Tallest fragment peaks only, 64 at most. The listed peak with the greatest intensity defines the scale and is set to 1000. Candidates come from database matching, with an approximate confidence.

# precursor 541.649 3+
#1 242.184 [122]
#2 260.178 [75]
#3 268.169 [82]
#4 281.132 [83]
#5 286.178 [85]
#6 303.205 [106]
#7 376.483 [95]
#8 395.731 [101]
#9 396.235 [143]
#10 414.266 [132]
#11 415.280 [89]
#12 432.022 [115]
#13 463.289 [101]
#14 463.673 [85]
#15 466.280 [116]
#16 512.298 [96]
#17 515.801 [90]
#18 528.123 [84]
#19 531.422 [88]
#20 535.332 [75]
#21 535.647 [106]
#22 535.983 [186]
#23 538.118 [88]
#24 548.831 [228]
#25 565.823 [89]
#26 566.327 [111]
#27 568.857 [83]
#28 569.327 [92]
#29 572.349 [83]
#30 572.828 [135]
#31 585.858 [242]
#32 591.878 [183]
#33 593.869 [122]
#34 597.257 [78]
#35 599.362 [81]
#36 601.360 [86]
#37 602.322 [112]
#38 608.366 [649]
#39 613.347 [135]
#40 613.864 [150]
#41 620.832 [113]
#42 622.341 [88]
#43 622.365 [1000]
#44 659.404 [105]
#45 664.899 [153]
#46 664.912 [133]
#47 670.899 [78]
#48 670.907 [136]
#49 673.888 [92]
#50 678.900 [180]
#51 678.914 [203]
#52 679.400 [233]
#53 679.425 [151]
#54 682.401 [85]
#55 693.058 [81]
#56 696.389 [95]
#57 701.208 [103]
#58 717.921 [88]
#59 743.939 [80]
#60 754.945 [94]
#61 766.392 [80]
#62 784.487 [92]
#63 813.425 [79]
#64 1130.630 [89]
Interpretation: ATIKWKSPAIFIFT
Est. probability: 90%
Mods: none | Theoretical neutral mass: 1621.9232 Da | Backbone bonds with an ion: 6 of 13 | Protein match: Long-chain fatty acid transport protein 5 (Slc27a5, Q4LDG0) | Residues: 281-294 | Species: Mus musculus | Measured neutral mass: 1621.925 Da
Annotated peaks:
* 268.169 = b3-H2O
* 286.178 = b3
* 414.266 = b4
* 512.298 = y9++
* 535.647 = parent-H2O+++
* 535.983 = parent-NH3+++
* 548.831 = b10++
* 613.347 = b11-H2O++
* 622.365 = b11++
* 678.900 = b12++
* 679.400 = b12++ M+1
* 743.939 = b13-NH3++

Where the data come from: The sample derives from Mus musculus. Experimental condition: material: liver; extract: endogenous peptide extract. Digestion enzyme: none used. Instrument used: timsTOF HT.